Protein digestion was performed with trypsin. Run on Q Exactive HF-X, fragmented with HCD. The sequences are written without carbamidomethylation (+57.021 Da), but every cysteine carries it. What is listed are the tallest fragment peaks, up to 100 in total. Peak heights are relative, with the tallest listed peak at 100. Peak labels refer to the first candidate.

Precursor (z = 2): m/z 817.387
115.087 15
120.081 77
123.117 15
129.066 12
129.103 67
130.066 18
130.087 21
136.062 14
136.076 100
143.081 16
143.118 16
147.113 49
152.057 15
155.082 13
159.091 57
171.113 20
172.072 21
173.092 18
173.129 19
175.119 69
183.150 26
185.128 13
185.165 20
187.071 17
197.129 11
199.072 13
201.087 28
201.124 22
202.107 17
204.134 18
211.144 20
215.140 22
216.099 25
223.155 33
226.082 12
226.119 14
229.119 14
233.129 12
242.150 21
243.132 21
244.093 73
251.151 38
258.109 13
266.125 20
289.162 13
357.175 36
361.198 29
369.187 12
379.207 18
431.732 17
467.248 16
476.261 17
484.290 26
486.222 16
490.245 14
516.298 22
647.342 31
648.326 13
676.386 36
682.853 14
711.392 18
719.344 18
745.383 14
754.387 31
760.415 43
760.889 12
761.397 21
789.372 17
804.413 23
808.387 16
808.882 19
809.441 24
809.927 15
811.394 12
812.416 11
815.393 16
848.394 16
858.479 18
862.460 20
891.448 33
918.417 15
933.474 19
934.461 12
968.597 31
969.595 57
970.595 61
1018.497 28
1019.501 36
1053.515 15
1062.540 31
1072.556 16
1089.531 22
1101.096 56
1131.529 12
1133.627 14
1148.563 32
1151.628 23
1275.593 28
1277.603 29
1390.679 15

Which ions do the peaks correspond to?
y1 (175.119), a2 (216.099), b2-H2O (226.082), b2 (244.093), y2 (289.162), b3 (357.175), b4 (486.222), y4 (516.298), y5 (647.342), y6 (760.415), parent-H2O++ (808.387), parent-NH3++ (808.882), y7 (891.448), y8 (1019.501), y9-NH3 (1131.529), y9 (1148.563), y10 (1277.603), y11 (1390.679)

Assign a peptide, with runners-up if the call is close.
#1 NELEEQMLMNLNR (99%)
Further peaks fit a co-eluting peptide: HQLPSIWAELGEAGLESGHAYGK, 3+, precursor 817.41. Ions: y1 (147.113), y2 (204.134), b2 (266.125), b3 (379.207), b4 (476.261), y7 (719.344), y8 (848.394), b7 (862.460), y10 (1018.497), b9 (1062.540), y11 (1089.531), y13 (1275.593)